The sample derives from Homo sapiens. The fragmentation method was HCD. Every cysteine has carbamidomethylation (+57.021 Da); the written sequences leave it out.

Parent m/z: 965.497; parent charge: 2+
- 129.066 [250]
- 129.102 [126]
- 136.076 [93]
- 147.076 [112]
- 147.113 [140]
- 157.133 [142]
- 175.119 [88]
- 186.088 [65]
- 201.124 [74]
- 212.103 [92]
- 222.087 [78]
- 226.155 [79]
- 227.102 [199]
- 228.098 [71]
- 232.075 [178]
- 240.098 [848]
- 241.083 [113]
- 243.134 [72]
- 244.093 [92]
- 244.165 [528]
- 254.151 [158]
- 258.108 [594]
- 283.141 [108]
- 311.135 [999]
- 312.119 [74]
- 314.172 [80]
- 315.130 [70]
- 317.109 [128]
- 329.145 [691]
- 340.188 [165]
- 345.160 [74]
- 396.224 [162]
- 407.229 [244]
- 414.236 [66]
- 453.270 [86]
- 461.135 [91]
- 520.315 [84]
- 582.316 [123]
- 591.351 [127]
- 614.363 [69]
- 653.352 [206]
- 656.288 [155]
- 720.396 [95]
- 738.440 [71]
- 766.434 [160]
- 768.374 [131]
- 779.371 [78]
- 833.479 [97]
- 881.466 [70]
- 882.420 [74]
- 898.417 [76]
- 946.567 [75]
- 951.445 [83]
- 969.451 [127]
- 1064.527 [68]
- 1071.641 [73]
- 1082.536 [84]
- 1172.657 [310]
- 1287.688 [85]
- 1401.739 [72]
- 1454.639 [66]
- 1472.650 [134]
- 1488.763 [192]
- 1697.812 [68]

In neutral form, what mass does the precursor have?
Take the m/z, subtract 1.00728, multiply what remains by 2, and you get 1928.979 Da.

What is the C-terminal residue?
K, lysine.

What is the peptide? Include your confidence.
1. EQAISNDPELLEALYPK (confidence 99%)

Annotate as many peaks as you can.
129.102 (y1-H2O), 136.076 (imm(Y)), 147.113 (y1), 201.124 (internal IS), 226.155 (y2-H2O), 227.102 (internal PE), 240.098 (b2-H2O), 241.083 (b2-NH3), 243.134 (internal EL), 244.165 (y2), 258.108 (b2), 311.135 (b3-H2O), 312.119 (b3-NH3), 314.172 (internal LEA), 317.109 (internal SND), 329.145 (b3), 340.188 (internal PEL), 407.229 (y3), 453.270 (internal PELL), 520.315 (y4), 582.316 (internal PELLE), 591.351 (y5), 653.352 (internal PELLEA), 720.396 (y6), 833.479 (y7), 946.567 (y8), 1172.657 (y10), 1287.688 (y11), 1401.739 (y12), 1488.763 (y13)

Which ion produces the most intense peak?
You are looking at b3-H2O at m/z 311.135, which corresponds to the first 3 residues (EQA), charge 1+ after loss of water.

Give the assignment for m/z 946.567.
m/z 946.567 is labelled y8, which refers to the last 8 residues (LLEALYPK), charge 1+.